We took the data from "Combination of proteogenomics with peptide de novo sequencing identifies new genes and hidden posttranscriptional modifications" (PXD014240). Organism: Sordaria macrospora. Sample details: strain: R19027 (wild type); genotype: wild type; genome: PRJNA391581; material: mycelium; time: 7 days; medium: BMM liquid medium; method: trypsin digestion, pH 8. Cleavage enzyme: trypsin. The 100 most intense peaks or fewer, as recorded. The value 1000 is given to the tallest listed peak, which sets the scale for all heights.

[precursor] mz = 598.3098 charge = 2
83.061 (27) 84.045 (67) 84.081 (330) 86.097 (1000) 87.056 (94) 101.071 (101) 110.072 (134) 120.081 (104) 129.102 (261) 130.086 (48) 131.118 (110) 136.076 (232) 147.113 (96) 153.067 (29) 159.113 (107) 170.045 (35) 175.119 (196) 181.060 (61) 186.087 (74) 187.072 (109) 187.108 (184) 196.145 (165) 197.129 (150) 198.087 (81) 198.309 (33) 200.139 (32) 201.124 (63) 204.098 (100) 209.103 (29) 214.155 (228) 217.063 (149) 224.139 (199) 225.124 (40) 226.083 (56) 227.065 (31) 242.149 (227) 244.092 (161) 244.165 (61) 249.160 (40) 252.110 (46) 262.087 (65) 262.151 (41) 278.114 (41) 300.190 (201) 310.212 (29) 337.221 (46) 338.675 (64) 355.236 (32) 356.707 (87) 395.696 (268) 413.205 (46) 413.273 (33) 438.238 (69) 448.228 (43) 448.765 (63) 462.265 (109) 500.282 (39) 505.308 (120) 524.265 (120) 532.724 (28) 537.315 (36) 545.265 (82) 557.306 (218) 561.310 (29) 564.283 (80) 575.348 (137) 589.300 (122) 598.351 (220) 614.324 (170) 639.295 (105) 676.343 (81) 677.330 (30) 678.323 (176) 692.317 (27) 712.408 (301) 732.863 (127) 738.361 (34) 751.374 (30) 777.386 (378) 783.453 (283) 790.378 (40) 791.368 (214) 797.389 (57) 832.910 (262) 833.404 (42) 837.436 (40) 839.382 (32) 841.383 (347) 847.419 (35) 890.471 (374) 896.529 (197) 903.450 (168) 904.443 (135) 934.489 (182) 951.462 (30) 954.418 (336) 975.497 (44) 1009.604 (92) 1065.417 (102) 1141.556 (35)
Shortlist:
#1 QLIYNEIM[Oxidation]R, probability 99%
Modified residues: oxidation on M8
Formula: C52H86N14O16S
Matched intensity: 34%
Cleavages seen: 5 of 8
Species: Sordaria macrospora
Neutral mass: 1194.605 Da
Order not shown by the fragments: Q1-L2, E6-M8
Peak identities: 84.05 = imm E-H2O, 86.10 = imm L/I, 87.06 = imm N, 101.07 = a1, 136.08 = imm Y, 175.12 = y1, 214.16 = a2, 224.14 = b2-H2O, 225.12 = b2-NH3, 242.15 = b2, 337.22 = b3-H2O, 355.24 = b3, 500.28 = b4-H2O, 564.28 = y4, 589.30 = precursor-H2O++, 614.32 = b5-H2O, 678.32 = y5, 777.39 = y6-CH4SO, 841.38 = y6, 890.47 = y7-CH4SO